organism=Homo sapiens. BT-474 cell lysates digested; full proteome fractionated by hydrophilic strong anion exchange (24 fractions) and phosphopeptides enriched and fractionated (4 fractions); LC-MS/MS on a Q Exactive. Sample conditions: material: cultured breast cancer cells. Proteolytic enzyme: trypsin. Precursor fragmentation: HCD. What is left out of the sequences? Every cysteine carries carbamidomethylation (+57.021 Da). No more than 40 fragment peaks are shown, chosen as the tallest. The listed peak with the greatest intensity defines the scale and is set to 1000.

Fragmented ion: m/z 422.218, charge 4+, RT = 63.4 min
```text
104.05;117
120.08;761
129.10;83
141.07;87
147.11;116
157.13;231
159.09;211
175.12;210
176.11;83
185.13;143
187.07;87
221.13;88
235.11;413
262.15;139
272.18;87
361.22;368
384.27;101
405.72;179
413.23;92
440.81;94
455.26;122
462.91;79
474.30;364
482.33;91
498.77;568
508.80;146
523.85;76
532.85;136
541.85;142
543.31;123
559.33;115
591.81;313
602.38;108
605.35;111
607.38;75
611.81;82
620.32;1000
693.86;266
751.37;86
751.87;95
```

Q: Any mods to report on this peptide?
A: None.

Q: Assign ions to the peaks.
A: 175.12 = y1 | 405.72 = y7++ | 455.26 = y8++ | 498.77 = y9++ | 591.81 = y10++ | 620.32 = y11++ | 693.86 = y12++ | 462.91 = y12+++ | 751.37 = y13++ | 185.13 = b2 | 611.81 = y11-NH3++ | 157.13 = a2 | 187.07 = internal-AD | 120.08 = imm. F | 159.09 = imm. W | 751.87 = y13++ iso1

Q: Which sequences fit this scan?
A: IADFGWSVHAPSSRR
Confidence: 99%